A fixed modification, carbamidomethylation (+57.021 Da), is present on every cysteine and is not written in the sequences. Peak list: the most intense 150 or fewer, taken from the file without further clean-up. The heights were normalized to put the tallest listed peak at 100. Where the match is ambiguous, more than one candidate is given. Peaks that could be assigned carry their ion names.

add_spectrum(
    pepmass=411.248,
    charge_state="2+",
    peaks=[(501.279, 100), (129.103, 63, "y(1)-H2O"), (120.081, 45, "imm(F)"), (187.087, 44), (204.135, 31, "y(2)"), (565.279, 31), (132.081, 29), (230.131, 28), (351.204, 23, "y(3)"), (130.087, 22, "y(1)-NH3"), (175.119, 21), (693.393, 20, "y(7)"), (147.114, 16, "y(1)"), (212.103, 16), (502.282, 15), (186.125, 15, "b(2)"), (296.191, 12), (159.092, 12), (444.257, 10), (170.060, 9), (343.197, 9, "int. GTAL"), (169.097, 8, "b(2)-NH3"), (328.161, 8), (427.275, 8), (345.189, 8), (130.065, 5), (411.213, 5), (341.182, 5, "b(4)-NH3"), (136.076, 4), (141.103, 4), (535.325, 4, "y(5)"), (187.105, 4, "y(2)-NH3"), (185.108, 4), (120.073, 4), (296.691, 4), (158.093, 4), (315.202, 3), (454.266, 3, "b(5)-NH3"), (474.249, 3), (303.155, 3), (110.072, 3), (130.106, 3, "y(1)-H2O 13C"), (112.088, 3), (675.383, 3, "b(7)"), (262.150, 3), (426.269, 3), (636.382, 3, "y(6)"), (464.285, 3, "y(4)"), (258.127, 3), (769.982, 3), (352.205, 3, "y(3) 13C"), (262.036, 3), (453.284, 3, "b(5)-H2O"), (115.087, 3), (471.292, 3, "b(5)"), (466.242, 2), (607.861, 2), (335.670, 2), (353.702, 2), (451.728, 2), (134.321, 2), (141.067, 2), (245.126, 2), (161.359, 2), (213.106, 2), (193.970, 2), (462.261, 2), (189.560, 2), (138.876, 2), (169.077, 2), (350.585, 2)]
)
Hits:
1. KGTALFGK: 0.99
Modifications: none
Molecular formula: C38H64N10O10
Share of listed intensity explained: 39%
Cleavages seen: 7 of 7
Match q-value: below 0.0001
Protein match: Heat shock protein STI1 (NCU00714, Q7SET2)
Position in protein: 78-85
Measured neutral mass: 820.481 Da

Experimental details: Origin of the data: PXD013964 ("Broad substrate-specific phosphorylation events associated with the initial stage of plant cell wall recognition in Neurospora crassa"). Organism of origin: Neurospora crassa. Experimental condition: strain: FGSC 2489; genotype: wild type; medium: Vogel's salts, pre-grown on 2% sucrose; treatment: cellobiose; dose: 0.5%; time: 2 minute. Proteins were subjected to digestion with trypsin. Spectra from Q Exactive.